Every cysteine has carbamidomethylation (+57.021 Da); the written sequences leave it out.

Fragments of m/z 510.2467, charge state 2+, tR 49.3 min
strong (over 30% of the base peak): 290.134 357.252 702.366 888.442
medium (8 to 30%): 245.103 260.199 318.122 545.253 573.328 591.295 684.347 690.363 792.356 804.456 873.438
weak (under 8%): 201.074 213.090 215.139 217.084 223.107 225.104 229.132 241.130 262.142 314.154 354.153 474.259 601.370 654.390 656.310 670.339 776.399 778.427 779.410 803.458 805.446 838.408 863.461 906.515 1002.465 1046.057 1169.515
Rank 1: MWETDPLK [99%]
Chemical formula: C46H70N10O14S | Calculated monoisotopic mass: 1018.4794 Da | Error: -0.5 ppm | Cleavages seen: 5 of 7 | Measured neutral mass: 1018.479 Da
Fragment assignments: 213.090 (internal DP) | 217.084 (internal TD) | 260.199 (y2) | 290.134 (a2) | 318.122 (b2) | 357.252 (y3) | 573.328 (y5) | 684.347 (y6-H2O) | 702.366 (y6) | 888.442 (y7)

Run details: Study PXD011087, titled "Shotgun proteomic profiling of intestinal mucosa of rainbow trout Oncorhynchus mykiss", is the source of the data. The sample is from Oncorhynchus mykiss. Sample conditions: material: posterior intestinal mucosa; treatment: Yersinia ruckeri biotype 1 (CSF007-82) bath exposure; time: 3 days post exposure; extract: FASP tryptic digest. Digestion of the proteins employed trypsin. Instrument = TripleTOF 5600.